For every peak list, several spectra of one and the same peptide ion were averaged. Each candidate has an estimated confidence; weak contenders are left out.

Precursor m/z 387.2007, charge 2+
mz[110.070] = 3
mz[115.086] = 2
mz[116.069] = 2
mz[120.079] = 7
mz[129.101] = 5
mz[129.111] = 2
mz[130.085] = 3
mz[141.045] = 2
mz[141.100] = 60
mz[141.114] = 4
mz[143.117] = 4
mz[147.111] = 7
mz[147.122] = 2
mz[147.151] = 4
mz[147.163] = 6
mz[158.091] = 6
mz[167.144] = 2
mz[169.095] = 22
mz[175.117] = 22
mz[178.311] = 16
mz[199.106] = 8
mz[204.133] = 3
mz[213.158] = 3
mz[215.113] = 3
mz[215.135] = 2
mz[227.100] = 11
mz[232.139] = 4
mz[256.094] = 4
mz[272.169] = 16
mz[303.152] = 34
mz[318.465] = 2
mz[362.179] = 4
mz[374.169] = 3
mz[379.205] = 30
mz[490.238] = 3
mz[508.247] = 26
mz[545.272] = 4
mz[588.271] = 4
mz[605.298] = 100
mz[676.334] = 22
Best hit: PAPEFGR [0.99]
Theoretical neutral mass: 772.3868 Da; Explained intensity: 79%; Protein's organism: Escherichia coli; Residues the ladder does not order: none
Fragment assignments: imm. F at 120.08 | imm. R at 129.11 | a2 at 141.10 | y1-NH3 at 158.09 | b2 at 169.10 | y1 at 175.12 | internal-PE-CO at 199.11 | y2-NH3 at 215.11 | internal-PE at 227.10 | y2 at 232.14 | y5++ at 303.15 | y3-NH3 at 362.18 | internal-PEF at 374.17 | y3 at 379.21 | y4-H2O at 490.24 | y4 at 508.25 | y5-NH3 at 588.27 | y5 at 605.30 | y6 at 676.33

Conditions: Derived from Escherichia coli. Peptide fragmentation: HCD.